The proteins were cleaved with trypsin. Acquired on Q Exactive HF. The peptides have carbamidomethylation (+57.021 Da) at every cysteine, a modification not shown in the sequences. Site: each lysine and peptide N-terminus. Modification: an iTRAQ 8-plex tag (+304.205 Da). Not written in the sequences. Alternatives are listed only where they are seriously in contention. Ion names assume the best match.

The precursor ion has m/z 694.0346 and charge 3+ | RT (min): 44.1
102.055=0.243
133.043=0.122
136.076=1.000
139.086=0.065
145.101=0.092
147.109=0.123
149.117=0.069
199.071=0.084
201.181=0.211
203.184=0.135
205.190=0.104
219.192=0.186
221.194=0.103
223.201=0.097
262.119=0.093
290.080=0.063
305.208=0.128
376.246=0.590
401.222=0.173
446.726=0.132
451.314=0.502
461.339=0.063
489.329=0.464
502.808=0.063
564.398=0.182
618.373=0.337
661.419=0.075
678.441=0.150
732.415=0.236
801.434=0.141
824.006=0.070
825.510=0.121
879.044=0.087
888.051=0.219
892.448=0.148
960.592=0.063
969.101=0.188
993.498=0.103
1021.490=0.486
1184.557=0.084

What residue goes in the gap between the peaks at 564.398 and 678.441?
Between the peaks lies a gap of 114.043, matching asparagine (N), for which the residue mass is 114.043.

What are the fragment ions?
102.055 = immonium E | 133.043 = immonium C(cam) | 136.076 = immonium Y | 262.119 = int. FN | 290.080 = int. CE | 305.208 = tag ion | 376.246 = b_1 | 451.314 = y_1 | 461.339 = a_2 | 489.329 = b_2 | 564.398 = y_2 | 618.373 = b_3 | 661.419 = y_3-NH3 | 678.441 = y_3 | 732.415 = b_4 | 825.510 = y_4 | 892.448 = b_5 | 993.498 = a_6 | 1021.490 = b_6 | 1184.557 = b_7

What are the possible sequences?
AIENCEYAFNLK (prob. 99%)

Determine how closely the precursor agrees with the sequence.
That is an error of -4.8 ppm, since the calculated m/z is 694.0380.

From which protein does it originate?
Mothers against decapentaplegic homolog (SMAD2, A0A452FCX6), residues 145 to 156; the same sequence is also encoded elsewhere (other genes: 1).

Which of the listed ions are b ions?
b1, b2, b3, b4, b5, b6 and b7.